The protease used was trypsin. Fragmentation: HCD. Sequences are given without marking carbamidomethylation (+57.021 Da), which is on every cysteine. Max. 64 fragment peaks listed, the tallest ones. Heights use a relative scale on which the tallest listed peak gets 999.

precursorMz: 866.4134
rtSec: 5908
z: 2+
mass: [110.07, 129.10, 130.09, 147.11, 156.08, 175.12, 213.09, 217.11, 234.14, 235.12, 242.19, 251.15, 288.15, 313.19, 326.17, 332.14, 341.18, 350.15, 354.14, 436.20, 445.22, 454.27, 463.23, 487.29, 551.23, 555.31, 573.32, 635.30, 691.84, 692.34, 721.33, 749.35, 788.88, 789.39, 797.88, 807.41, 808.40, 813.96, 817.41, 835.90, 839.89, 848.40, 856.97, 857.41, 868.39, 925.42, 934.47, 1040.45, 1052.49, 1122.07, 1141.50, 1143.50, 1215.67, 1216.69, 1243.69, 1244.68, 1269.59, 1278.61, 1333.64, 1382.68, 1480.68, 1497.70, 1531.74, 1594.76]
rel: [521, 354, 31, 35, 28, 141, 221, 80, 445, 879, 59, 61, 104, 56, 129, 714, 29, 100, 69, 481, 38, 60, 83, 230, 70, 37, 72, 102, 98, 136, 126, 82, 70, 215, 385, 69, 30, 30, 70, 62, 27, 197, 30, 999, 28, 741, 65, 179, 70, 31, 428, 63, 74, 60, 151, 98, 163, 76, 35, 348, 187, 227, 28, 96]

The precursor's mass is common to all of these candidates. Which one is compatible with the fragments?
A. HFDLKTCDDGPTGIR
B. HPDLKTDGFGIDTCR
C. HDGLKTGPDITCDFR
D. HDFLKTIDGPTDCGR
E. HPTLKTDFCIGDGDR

B, which is HPDLKTDGFGIDTCR.

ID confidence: 99%
Identified fragments: prec-H2O++ (857.41), b2 (235.12), y8 (925.42), b3-H2O (332.14), H immonium (110.07), y3 (436.20), y10 (1141.50), y14++ (797.88), y12 (1382.68), y13 (1497.70), internal PD (213.09), b7-H2O (789.39), y13-NH3 (1480.68), y9 (1040.45), y11 (1269.59), y1 (175.12), y12++ M+1 (692.34), internal PDL (326.17), y6 (721.33), y11++ (635.30), b3 (350.15), y12++ (691.84), y14 (1594.76), b4 (463.23), y13++ (749.35), b2-H2O (217.11), b12-H2O (1278.61), b5-H2O (573.32), y4 (551.23), y14-H2O++ (788.88), b7 (807.41), internal PDLK (454.27), internal LK (242.19), b4-H2O (445.22), internal PDLKT (555.31), y7 (868.39)